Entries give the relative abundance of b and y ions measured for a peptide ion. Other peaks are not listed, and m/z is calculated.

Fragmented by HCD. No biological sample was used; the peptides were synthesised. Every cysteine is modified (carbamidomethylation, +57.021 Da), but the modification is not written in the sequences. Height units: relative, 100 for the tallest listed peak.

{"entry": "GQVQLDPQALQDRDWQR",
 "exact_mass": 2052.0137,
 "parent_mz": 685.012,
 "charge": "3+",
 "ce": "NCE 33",
 "MZ": [175.1190, 186.0873, 285.1557, 303.1775, 380.6961, 413.2143, 489.2568, 558.7809, 594.2994, 604.2838, 658.3287, 706.8551, 760.3849, 764.3686, 820.9106, 875.9290, 884.9399, 934.4741],
 "int": [4, 26, 6, 1, 1, 1, 11, 1, 1, 1, 1, 100, 3, 11, 14, 2, 15, 12],
 "ann": ["y1", "b2", "b3", "y2", "y5++", "b4", "y3", "y8++", "y9++", "y4", "y10++", "y11++", "y5", "y12++", "y13++", "b15++", "y14++", "y15++"]}

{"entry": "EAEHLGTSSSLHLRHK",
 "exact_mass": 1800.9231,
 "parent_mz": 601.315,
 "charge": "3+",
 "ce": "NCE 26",
 "MZ": [147.1128, 467.1885, 553.3569, 580.2725, 611.8362, 668.3782, 690.4158, 736.9077, 759.8866, 801.4290, 828.4161],
 "int": [21, 25, 14, 35, 100, 87, 16, 48, 12, 17, 38],
 "ann": ["y1", "b4", "y4", "b5", "y11++", "y12++", "y5", "y13++", "b14++", "y14++", "b15++"]}

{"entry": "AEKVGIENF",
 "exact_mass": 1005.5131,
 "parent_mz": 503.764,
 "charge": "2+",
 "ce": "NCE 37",
 "MZ": [166.0863, 201.0870, 280.1292, 329.1819, 364.2029, 409.1718, 428.2504, 468.2453, 485.2718, 522.2559, 598.3559, 678.3457, 727.3985, 806.4407, 841.4414, 935.4833],
 "int": [100, 34, 28, 17, 2, 4, 58, 3, 30, 1, 33, 2, 14, 24, 7, 3],
 "ann": ["y1", "b2", "y2", "b3", "b7++", "y3", "b4", "y8++", "b5", "y4", "b6", "y6", "b7", "y7", "b8", "y8"]}

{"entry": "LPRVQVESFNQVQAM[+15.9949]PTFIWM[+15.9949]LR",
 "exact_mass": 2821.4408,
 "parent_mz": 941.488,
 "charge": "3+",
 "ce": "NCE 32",
 "MZ": [175.1190, 288.2030, 435.2384, 540.2889, 585.8170, 621.3177, 649.8462, 699.3804, 734.4018, 798.9283, 881.4702, 909.5153, 971.4962, 982.5179, 1056.5836, 1079.5707, 1170.6266, 1226.6061, 1228.6086, 1297.6432, 1298.6852, 1397.7535, 1425.7018, 1525.8121],
 "int": [13, 7, 10, 12, 14, 28, 45, 15, 15, 16, 20, 49, 6, 10, 29, 100, 33, 11, 5, 32, 45, 26, 17, 14],
 "ann": ["y1", "y2", "y3", "y8++", "b10++", "y4", "b11++", "b12++", "y5", "b14++", "y6", "b8", "b17++", "y7", "b9", "y8", "b10", "y9", "y20++", "y10", "b11", "b12", "y11", "b13"]}

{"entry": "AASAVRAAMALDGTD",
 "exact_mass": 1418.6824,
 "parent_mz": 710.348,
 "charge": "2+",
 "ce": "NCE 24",
 "MZ": [134.0448, 143.0815, 235.0925, 292.1139, 407.1409, 415.2211, 450.7396, 507.2817, 556.3202, 564.7952, 593.3058, 643.8297, 829.4349, 900.4720, 1013.5561, 1128.5830, 1185.6045],
 "int": [25, 17, 16, 18, 37, 25, 29, 28, 20, 32, 18, 100, 29, 41, 72, 40, 26],
 "ann": ["y1", "b2", "y2", "y3", "y4", "b9++", "b10++", "b11++", "b6", "b12++", "b13++", "b14++", "b9", "b10", "b11", "b12", "b13"]}

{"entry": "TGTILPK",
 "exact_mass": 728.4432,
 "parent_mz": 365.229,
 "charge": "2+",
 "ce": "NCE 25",
 "MZ": [147.1128, 159.0764, 235.6705, 244.1656, 260.1241, 286.1943, 357.2496, 373.2082, 470.3337, 486.2922, 571.3813, 583.3450, 628.4028],
 "int": [11, 30, 2, 100, 9, 3, 39, 3, 21, 1, 36, 1, 50],
 "ann": ["y1", "b2", "y4++", "y2", "b3", "y5++", "y3", "b4", "y4", "b5", "y5", "b6", "y6"]}

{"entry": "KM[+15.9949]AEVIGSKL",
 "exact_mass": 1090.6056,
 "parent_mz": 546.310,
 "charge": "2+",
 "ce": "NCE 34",
 "MZ": [132.1019, 260.1969, 276.1376, 344.6885, 347.1747, 347.2289, 373.1993, 404.2504, 476.2173, 480.7628, 482.2626, 517.3344, 575.2858, 616.4028, 688.3698, 745.3913, 816.4825, 832.4233, 960.5182, 963.5179],
 "int": [14, 100, 27, 2, 8, 30, 2, 92, 22, 6, 3, 53, 67, 24, 55, 34, 65, 51, 6, 33],
 "ann": ["y1", "y2", "b2", "b6++", "b3", "y3", "b7++", "y4", "b4", "b9++", "y9++", "y5", "b5", "y6", "b6", "b7", "y8", "b8", "b9", "y9"]}